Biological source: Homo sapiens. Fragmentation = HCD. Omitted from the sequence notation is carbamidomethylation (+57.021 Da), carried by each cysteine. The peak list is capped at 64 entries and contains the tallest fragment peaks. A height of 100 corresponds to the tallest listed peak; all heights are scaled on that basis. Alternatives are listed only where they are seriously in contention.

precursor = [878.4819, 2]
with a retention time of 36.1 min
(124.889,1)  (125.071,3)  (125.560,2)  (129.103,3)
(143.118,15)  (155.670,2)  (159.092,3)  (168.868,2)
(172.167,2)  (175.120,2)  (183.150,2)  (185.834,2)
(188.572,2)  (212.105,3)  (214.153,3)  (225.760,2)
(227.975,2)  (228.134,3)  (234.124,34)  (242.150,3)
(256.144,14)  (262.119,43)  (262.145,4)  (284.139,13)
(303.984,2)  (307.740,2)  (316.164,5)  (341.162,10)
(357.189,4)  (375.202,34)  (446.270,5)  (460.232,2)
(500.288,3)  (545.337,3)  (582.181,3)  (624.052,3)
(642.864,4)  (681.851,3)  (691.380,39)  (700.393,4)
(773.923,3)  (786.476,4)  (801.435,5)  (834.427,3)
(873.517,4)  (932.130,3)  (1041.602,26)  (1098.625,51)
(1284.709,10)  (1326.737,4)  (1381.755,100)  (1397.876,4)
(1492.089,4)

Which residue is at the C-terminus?
Arginine, R.

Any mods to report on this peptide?
No, nothing to report.

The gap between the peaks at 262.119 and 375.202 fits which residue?
The spacing comes out at 113.083. That corresponds to leucine or isoleucine (L/I), residue mass 113.084.

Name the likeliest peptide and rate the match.
NFIPWGPASIQVALSR - 99%

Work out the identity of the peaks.
159.092 [immonium W]; 175.120 [y1]; 214.153 [int(IQ-CO)]; 228.134 [int(QV)]; 234.124 [a2]; 242.150 [int(IQ)]; 256.144 [int(PW-CO)]; 262.119 [b2]; 284.139 [int(PW)]; 341.162 [int(PWG)]; 357.189 [b3-H2O]; 375.202 [b3]; 446.270 [y4]; 545.337 [y5]; 642.864 [y12^2]; 691.380 [y13^2]; 786.476 [y7]; 873.517 [y8]; 1041.602 [y10]; 1098.625 [y11]; 1284.709 [y12]; 1381.755 [y13]

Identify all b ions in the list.
b2 and b3.

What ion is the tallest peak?
The identity of the m/z 1381.755 peak is y13: the last 13 residues (PWGPASIQVALSR), charge 1+.